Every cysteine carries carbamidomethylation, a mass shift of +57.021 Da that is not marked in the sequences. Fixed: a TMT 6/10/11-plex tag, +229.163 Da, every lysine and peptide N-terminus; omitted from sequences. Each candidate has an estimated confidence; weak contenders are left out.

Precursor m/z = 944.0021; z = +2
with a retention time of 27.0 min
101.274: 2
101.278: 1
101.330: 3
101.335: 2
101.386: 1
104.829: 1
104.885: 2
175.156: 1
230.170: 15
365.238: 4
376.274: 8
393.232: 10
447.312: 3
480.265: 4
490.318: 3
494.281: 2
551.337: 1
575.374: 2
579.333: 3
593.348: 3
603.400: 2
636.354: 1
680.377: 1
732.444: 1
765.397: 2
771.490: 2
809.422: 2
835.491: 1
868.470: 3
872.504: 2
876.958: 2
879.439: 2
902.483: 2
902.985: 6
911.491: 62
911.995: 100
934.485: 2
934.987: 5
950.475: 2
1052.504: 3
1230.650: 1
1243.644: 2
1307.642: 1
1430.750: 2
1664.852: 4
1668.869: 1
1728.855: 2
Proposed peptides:
1. YTVSEQDM[+15.9949]LQAK [confident]
Modifications: oxidation on M8 | Formula: C76[13C]8H137N17[15N]2O27S | Theoretical neutral mass: 1885.9861 Da | Precursor error: +1.9 ppm | Bond coverage: 9 of 11 | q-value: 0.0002 | Measured neutral mass: 1885.990 Da
Assignments:
101.274: 2 <?>
101.278: 1 <?>
101.330: 3 <?>
101.335: 2 <?>
101.386: 1 <?>
104.829: 1 <?>
104.885: 2 <?>
175.156: 1 <?>
230.170: 15 <cleaved tag>
365.238: 4 <a1>
376.274: 8 <y1>
393.232: 10 <b1>
447.312: 3 <y2>
480.265: 4 <?>
490.318: 3 <?>
494.281: 2 <b2>
551.337: 1 <?>
575.374: 2 <y3>
579.333: 3 <?>
593.348: 3 <b3>
603.400: 2 <?>
636.354: 1 <?>
680.377: 1 <b4>
732.444: 1 <?>
765.397: 2 <?>
771.490: 2 <y5-CH4SO>
809.422: 2 <b5>
835.491: 1 <y5>
868.470: 3 <?>
872.504: 2 <?>
876.958: 2 <?>
879.439: 2 <?>
902.483: 2 <?>
902.985: 6 <?>
911.491: 62 <?>
911.995: 100 <prec-CH4SO²⁺>
934.485: 2 <?>
934.987: 5 <prec-H2O²⁺>
950.475: 2 <?>
1052.504: 3 <b7>
1230.650: 1 <y9-CH4SO>
1243.644: 2 <?>
1307.642: 1 <?>
1430.750: 2 <?>
1664.852: 4 <?>
1668.869: 1 <?>
1728.855: 2 <?>

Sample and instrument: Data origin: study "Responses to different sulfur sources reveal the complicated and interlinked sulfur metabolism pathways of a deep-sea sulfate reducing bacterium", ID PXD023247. Sampled organism(s): Oceanidesulfovibrio marinus. Recorded for this sample: run type: fraction series; strain: CS1; material: cells. Enzyme: trypsin. These are HCD spectra acquired on Q Exactive Plus.